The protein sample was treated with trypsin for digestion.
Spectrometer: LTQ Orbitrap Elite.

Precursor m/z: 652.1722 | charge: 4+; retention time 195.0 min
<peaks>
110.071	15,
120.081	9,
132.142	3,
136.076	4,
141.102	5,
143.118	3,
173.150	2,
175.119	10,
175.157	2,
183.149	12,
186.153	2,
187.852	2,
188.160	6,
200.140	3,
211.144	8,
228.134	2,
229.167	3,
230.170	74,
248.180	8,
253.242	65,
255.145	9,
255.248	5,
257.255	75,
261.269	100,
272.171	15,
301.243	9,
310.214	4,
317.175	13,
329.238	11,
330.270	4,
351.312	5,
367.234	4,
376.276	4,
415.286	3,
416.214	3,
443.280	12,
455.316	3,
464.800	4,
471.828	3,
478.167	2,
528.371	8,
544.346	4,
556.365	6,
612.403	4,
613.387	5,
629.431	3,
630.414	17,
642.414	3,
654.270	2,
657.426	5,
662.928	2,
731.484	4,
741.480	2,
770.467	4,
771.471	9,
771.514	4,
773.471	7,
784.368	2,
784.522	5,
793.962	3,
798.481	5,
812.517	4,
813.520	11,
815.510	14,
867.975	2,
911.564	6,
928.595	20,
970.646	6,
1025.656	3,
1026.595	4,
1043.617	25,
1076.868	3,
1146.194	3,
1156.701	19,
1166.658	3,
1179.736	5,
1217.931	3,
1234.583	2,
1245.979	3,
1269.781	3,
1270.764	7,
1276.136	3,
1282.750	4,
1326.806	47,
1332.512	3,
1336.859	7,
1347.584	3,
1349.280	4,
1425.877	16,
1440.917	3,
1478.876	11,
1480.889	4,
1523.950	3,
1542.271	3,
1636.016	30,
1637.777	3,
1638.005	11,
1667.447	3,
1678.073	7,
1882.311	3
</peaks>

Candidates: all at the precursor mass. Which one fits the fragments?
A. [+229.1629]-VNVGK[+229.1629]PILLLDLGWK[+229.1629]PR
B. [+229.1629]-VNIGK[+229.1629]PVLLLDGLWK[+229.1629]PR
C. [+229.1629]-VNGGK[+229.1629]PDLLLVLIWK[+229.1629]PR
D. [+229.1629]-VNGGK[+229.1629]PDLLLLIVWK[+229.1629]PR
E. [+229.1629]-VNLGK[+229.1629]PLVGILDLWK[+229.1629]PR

Answer: E

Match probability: 0.90
Marked peaks: y1+ at 175.119; y2+ at 272.171; y3+ at 629.431; y4+ at 815.510; y5+ at 928.595; y5++ at 464.800; y6+ at 1043.617; y7+ at 1156.701; y8+ at 1269.781; y9+ at 1326.806; y10+ at 1425.877; y12+ at 1636.016; y14++ at 1025.656; b1+ at 329.238; b2+ at 443.280; b3+ at 556.365; b4+ at 613.387; b5+ at 970.646; b9+ at 1336.859; b12+ at 1678.073; y2-NH3+ at 255.145; y3-NH3+ at 612.403; y4-NH3+ at 798.481; y5-NH3+ at 911.564; y6-NH3+ at 1026.595; a1+ at 301.243; a2+ at 415.286; a3+ at 528.371; int PLV at 310.214; int PLVG at 367.234; int NLGK[+229.1629] at 642.414; int LWK[+229.1629] at 657.426; cleaved tag at 230.170